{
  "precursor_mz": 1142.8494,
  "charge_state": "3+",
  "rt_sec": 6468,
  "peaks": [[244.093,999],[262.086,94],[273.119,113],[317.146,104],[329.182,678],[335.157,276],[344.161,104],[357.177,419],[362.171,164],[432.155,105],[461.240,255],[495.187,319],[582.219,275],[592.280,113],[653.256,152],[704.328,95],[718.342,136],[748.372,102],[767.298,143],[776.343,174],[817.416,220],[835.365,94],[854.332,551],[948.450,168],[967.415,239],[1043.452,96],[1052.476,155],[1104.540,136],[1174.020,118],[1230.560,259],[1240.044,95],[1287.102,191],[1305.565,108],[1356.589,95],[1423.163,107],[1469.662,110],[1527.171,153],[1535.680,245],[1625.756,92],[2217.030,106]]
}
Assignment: GADIPTYVMGVNEQDYGHDVANIISNASC(+57.02)TTN 90%
PTMs: carbamidomethylation on C29; Chemical formula: C143H220N40O54S2; Intensity explained: 85%; Bonds covered: 14 of 31; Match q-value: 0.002; Peptide ends: one end was not made by the enzyme
Marked peaks: {"b3": 244.09, "int C(+57.02)T": 262.09, "int SNA": 273.12, "y3-H2O": 317.15, "a4": 329.18, "y3": 335.16, "int PTY-H2O": 344.16, "b4": 357.18, "int PTY": 362.17, "int PTYV": 461.24, "y4": 495.19, "y5": 582.22, "int PTYVM": 592.28, "y6": 653.26, "b7": 718.34, "y7": 767.30, "b8": 817.42, "y8": 854.33, "b9": 948.45, "y9": 967.42, "b11": 1104.54, "b22++": 1174.02, "b23++": 1230.56, "y23++": 1240.04, "b24++": 1287.10, "y24++": 1305.57, "b27++": 1423.16, "y28-NH3++": 1527.17, "y28++": 1535.68}

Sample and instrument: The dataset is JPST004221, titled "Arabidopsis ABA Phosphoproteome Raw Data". Sample species: Arabidopsis thaliana. The sample: strain: Col-0; genotype: wild type; material: shoot; treatment: abscisic acid (ABA); dose: 50 µM; time: 90 min; extract: phosphopeptide enrichment (HAMMOC). Protease: trypsin. Acquisition details: instrument Q Exactive, fragmentation HCD.